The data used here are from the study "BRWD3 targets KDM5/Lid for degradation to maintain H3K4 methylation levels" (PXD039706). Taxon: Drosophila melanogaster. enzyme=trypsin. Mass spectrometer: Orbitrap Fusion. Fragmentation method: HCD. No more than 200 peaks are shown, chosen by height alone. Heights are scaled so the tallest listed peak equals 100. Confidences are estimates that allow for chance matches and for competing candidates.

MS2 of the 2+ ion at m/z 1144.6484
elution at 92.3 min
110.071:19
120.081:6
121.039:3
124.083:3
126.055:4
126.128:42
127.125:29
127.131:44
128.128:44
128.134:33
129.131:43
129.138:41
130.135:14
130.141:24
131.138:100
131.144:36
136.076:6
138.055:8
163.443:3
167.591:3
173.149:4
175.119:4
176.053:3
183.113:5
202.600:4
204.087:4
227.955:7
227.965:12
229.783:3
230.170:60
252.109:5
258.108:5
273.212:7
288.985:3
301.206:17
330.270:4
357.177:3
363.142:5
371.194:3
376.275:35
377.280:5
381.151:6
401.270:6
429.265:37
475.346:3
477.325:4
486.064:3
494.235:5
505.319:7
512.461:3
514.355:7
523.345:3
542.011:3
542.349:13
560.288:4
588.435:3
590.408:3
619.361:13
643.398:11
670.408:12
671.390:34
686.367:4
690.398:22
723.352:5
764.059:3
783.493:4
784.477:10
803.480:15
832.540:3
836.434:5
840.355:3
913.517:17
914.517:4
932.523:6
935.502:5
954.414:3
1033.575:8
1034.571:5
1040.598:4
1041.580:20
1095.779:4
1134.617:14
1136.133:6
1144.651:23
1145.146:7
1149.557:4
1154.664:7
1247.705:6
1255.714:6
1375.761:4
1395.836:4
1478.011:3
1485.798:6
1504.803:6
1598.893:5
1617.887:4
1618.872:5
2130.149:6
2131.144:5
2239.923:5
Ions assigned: y1 +K(+229.16) 376.275; y2 +E 505.319; y3 +N 619.361; y4 +A 690.398; y5 +L 803.480; y6 +E 932.523; y7 +T 1033.575; y8 +T 1134.617; y9 +L 1247.705; y10 +Q 1375.761; y11 +E 1504.803; y12 +I 1617.887; b1 +(+229.16)-A 301.206; b2 +Q 429.265; b3 +L 542.349; b4 +Q(+0.98) 671.390; b5 +I 784.477; b6 +E 913.517; b7 +Q 1041.580; b8 +L 1154.664; b9 +T 1255.714; b11 +TE 1485.798; b12 +L 1598.893; a1 273.212; a2 401.270; a3 514.355; a4 643.398; precursor-NH3^2+ 1136.133; internal EQ 258.108; internal QLQ(+0.98) 371.194; tag ion 230.170; reporter 126.128; reporter 127.125; reporter 127.131; reporter 128.128; reporter 128.134; reporter 129.131; reporter 129.138; reporter 130.135; reporter 130.141; reporter 131.138; reporter 131.144; y1 M+1 377.280; b6 M+1 914.517; y7 M+1 1034.571
Putative peptide: (+229.16)-AQLQ(+0.98)IEQLTTELANEK(+229.16) - good
Elemental formula: C94[13C]8H172N22[15N]2O34
Precursor mass error: +6.4 ppm
Backbone bonds with an ion: 15 of 15
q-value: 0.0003
Precursor neutral mass: 2287.282 Da